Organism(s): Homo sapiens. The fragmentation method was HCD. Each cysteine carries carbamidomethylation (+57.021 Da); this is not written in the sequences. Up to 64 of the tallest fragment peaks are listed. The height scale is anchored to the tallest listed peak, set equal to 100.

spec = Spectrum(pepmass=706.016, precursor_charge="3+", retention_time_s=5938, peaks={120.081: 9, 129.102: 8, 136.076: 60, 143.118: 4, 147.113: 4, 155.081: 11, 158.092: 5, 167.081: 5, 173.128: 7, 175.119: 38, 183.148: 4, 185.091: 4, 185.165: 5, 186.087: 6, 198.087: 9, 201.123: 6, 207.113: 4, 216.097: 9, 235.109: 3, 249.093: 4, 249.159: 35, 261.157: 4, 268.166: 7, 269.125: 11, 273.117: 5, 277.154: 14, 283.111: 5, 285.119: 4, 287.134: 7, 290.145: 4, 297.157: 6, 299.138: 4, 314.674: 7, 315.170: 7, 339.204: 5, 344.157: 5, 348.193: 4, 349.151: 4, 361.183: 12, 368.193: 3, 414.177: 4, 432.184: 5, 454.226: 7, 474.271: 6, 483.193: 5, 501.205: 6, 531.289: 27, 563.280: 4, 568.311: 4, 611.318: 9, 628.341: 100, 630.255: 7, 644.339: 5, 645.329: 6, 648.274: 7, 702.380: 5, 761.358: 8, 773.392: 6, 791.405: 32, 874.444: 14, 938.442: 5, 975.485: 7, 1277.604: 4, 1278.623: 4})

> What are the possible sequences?
LYANTVLSGGTTM(ox)YPGIADR, near certain

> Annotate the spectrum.
175.119 -> y1 | 290.145 -> y2 | 361.183 -> y3 | 474.271 -> y4 | 531.289 -> y5 | 628.341 -> y6 | 314.674 -> y6^2 | 791.405 -> y7 | 938.442 -> y8 | 277.154 -> b2 | 348.193 -> b3 | 563.280 -> b5 | 158.092 -> y1-17 | 273.117 -> y2-17 | 344.157 -> y3-17 | 611.318 -> y6-17 | 773.392 -> y7-18 | 874.444 -> y8-64 | 975.485 -> y9-64 | 1277.604 -> y13-64 | 644.339 -> b6-18 | 645.329 -> b6-17 | 249.159 -> a2 | 155.081 -> int(PG) | 173.128 -> int(TV-28) | 186.087 -> int(AN) | 198.087 -> int(NT-18) | 201.123 -> int(TV) | 207.113 -> int(YA-28) | 216.097 -> int(NT) | 235.109 -> int(YA) | 268.166 -> int(PGI) | 269.125 -> int(ANT-18) | 287.134 -> int(ANT) | 339.204 -> int(PGIA) | 349.151 -> int(YAN) | 454.226 -> int(PGIAD) | 136.076 -> immonium Y

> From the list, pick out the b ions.
b2, b3 and b5.